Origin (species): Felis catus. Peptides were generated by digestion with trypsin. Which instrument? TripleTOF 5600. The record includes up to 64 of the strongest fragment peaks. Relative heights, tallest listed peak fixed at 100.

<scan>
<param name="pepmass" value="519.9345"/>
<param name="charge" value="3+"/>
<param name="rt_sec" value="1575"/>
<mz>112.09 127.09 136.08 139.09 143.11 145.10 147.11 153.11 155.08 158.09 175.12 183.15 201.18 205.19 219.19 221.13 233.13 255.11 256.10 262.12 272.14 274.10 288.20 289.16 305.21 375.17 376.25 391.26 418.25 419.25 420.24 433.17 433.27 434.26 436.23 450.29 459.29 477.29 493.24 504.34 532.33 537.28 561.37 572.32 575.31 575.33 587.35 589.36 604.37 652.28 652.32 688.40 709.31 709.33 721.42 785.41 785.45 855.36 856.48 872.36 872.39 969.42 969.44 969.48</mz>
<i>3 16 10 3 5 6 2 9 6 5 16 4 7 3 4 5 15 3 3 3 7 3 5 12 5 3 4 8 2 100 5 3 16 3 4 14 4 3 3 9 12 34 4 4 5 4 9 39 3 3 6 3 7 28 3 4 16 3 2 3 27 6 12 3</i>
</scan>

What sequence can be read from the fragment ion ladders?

Precursor m/z 519.9345 at 3+ works out to 1556.782 Da neutral mass.

Reading the y ions from the C-terminus, with water plus a proton (19.018) as the start:
y1 175.12: +156.10 = R
y2 289.16: +114.04 = N
y3 436.23: +147.07 = F
y4 537.28: +101.05 = T
y5 652.32: +115.04 = D
y6 709.33: +57.01 = G
y7 872.39: +163.06 = Y
y8 969.44: +97.05 = P
MH+ minus the last y ion: 588.35 = perhaps F + H, or Q + R, after taking off the terminal +304.21 (order unknown)

In the b series, reading runs from the N-terminus and begins at a proton (1.007):
b1 419.25: +418.24 = N with the terminal +304.21
b2 532.33: +113.08 = L/I
b3 589.36: +57.03 = G

The matched peptide is (itraq8)-NLGPYGDTFNR, calculated mass 1556.789 Da. Caveat: nothing in these steps tells L from I.

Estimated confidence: 0.99
Marked peaks: [(112.09, "Imm-R-NH3"), (127.09, "int(GP-CO)"), (136.08, "Imm-Y"), (155.08, "int(GP)"), (158.09, "y1-NH3"), (175.12, "y1"), (256.10, "int(GDT-H2O)"), (262.12, "int(FN)"), (272.14, "y2-NH3"), (274.10, "int(GDT)"), (289.16, "y2"), (375.17, "int(GPYG)"), (391.26, "a1"), (419.25, "b1"), (433.17, "int(PYGD)"), (436.23, "y3"), (504.34, "a2"), (532.33, "b2"), (537.28, "y4"), (561.37, "a3"), (572.32, "b3-NH3"), (589.36, "b3"), (652.32, "y5"), (709.33, "y6"), (855.36, "y7-NH3"), (872.39, "y7"), (969.44, "y8")]